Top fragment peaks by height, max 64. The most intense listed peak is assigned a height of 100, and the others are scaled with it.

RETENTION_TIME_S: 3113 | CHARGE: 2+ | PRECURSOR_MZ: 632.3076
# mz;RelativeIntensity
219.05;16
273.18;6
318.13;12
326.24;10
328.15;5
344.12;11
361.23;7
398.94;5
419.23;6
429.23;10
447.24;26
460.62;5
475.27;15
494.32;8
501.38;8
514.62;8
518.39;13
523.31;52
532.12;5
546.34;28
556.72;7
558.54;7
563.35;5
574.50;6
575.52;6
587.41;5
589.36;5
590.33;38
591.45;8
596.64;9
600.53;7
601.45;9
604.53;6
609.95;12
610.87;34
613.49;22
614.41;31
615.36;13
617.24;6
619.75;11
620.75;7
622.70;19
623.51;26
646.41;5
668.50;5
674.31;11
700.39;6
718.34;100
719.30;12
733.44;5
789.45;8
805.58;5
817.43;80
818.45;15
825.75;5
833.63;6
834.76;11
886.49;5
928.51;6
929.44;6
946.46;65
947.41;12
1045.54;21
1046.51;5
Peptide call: FAVEVQDNWR
Probability correct: 99%
Monoisotopic mass: 1262.6044 Da | Error: -3.0 ppm | Intensity explained: 64% | Cleavages seen: 7 of 9 | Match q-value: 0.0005 | Observed mass: 1262.601 Da
Fragment matches: y_5 = 718.34, y_6 = 817.43, y_7 = 946.46, y_8(2+) = 523.31, y_4 = 590.33, b_5 = 546.34, precursor-H2O(2+) = 623.51, b_4 = 447.24, y_8 = 1045.54, b_2 = 219.05, y_6 iso1 = 818.45, y_3 = 475.27, b_3 = 318.13, y_5 iso1 = 719.30, y_7 iso1 = 947.41, b_6 = 674.31, y_2-NH3 = 344.12, b_4-H2O = 429.23, b_7 = 789.45, y_4 iso1 = 591.45, y_2 = 361.23, y_7-NH3 = 929.44, a_4 = 419.23, y_5-H2O = 700.39, y_7-H2O = 928.51, y_8 iso1 = 1046.51, b_8-NH3 = 886.49, a_6 = 646.41

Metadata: The protein sample was treated with trypsin for digestion. Spectra from LTQ Orbitrap Velos, fragmentation method CID. Fragment m/z values are accurate only to about 0.5.